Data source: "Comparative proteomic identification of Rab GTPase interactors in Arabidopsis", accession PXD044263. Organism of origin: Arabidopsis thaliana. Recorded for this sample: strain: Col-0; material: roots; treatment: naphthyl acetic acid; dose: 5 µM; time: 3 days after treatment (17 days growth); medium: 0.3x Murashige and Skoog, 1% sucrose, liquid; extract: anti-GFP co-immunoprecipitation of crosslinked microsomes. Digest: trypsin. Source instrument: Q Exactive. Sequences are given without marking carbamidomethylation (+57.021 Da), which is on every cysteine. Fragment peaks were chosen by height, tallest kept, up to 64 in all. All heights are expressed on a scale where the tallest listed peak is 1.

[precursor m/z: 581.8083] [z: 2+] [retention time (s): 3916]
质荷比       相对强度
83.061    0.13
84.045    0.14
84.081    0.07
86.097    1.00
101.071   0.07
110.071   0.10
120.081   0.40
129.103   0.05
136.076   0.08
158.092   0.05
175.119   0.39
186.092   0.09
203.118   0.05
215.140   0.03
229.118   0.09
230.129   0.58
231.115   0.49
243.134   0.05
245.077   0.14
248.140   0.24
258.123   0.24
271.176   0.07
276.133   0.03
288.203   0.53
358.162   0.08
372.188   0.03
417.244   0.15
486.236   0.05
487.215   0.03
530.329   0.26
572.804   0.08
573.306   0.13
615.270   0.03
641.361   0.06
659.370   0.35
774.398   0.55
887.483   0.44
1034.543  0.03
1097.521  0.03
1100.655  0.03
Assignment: QFLDEIEIR, 99%
Mods: none
Formula: C52H83N13O17
Calculated mass: 1161.6030 Da
Error: -0.8 ppm
Explained intensity: 75%
Bonds covered: 8 of 8
Order not shown by the fragments: none
Annotation:
  86.10 Imm-L/I
  774.40 y6
  288.20 y2
  887.48 y7
  120.08 Imm-F
  175.12 y1
  659.37 y5
  530.33 y4
  258.12 b2-H2O
  248.14 a2
  417.24 y3
  84.05 Imm-E-H2O
  245.08 internal-DE
  229.12 internal-LD
  572.80 precursor-H2O++
  358.16 internal-LDE
  101.07 a1
  271.18 y2-NH3
  641.36 y5-H2O
  486.24 b4-H2O
  158.09 y1-NH3
  243.13 internal-EI
  215.14 internal-EI-CO
  487.22 b4-NH3
  276.13 b2
  615.27 b5-H2O
  372.19 b3-NH3
  1034.54 y8